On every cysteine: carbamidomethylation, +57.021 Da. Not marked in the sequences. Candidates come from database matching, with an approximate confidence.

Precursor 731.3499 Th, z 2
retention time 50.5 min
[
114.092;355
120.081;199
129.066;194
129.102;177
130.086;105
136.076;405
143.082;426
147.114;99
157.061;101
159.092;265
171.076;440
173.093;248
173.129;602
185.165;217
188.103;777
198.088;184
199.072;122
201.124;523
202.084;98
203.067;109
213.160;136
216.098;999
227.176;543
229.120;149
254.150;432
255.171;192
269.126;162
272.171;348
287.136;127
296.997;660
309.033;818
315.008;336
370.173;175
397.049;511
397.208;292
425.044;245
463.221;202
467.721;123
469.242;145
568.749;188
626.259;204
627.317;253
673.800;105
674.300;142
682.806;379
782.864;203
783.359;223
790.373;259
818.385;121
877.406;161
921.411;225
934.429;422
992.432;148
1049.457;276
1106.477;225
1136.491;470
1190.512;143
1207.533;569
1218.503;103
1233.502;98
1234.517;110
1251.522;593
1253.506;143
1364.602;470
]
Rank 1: [Acetyl]-VITNANENYEPR
Posterior probability: 35%
Next best: none found
Measured neutral mass: 1460.685 Da
Fragment assignments: 1207.533 -> y10, 227.176 -> a2, 136.076 -> imm Y, 114.092 -> a1, 272.171 -> y2, 1106.477 -> y9, 921.411 -> y7, 255.171 -> b2, 992.432 -> y8, 1190.512 -> b10

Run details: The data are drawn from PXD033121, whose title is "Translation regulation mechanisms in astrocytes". The sample was prepared from Mus musculus. Digested with trypsin. Instrument: Q Exactive HF; fragmentation: HCD.